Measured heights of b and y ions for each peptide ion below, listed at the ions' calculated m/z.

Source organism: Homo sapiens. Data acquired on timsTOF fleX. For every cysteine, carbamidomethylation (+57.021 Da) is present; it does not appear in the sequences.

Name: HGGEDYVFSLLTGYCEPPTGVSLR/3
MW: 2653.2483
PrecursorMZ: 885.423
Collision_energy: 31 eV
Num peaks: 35
375.2350 31 y3
413.7427 100 y8^2
474.3035 37 y4
478.2640 64 y9^2
496.7090 74 b9^2
531.3250 57 y5
553.2511 77 b10^2
558.2793 47 y10^2
609.7931 18 b11^2
659.2420 45 b6
660.3170 77 b12^2
668.3217 33 y12^2
688.8277 65 b13^2
718.8456 46 y13^2
729.4254 28 y7
758.3104 31 b7
770.3594 80 b14^2
826.4781 66 y8
850.3747 40 b15^2
875.4456 55 y16^2
905.3788 18 b8
914.8960 61 b16^2
955.5208 40 y9
992.4108 33 b9
1062.4725 41 b19^2
1090.9833 52 b20^2
1105.4949 13 b10
1115.5514 16 y10
1140.5176 19 b21^2
1218.5790 41 b11
1278.6147 20 y11
1319.6266 28 b12
1335.6361 15 y12
1376.6481 27 b13
1436.6838 35 y13

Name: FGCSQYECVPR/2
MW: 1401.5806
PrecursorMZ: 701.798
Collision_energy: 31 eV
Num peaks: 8
365.1278 18 b3
371.2401 89 y3
660.3134 84 y5
743.2817 95 b6
823.3767 100 y6
872.3243 71 b7
951.4353 53 y7
1038.4673 85 y8

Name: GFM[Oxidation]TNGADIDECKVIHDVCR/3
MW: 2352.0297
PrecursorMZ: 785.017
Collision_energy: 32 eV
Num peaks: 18
453.1802 6 b4
567.2231 29 b5
593.7946 68 y9^2
624.2446 36 b6
658.3159 40 y10^2
686.3039 49 y5
695.2817 33 b7
715.8294 46 y11^2
772.3714 33 y12^2
799.3879 31 y6
810.3087 43 b8
829.8849 33 y13^2
865.4034 34 y14^2
893.9142 100 y15^2
950.9357 46 y16^2
1001.4595 97 y17^2
1074.9772 42 y18^2
1315.6245 23 y10

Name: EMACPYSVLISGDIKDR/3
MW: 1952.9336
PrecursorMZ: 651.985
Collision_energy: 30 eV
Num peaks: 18
332.1275 14 b3
418.2408 33 y3
492.1581 34 b4
508.7904 52 y9^2
531.3250 31 y4
601.8406 28 y11^2
646.3519 26 y5
683.3723 35 y12^2
703.3734 34 y6
731.8986 100 y13^2
790.4053 30 y7
811.9140 35 y14^2
847.4326 47 y15^2
903.4894 47 y8
938.3746 11 b8
1016.5735 16 y9
1115.6418 36 y10
1202.6740 16 y11

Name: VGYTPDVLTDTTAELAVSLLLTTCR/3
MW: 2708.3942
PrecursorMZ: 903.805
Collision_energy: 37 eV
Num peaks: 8
436.1973 41 y3
537.2449 100 y4
650.3290 54 y5
763.4131 34 y6
963.5292 90 y8
1062.5975 26 y9
1133.6348 25 y10
1145.1040 83 y21^2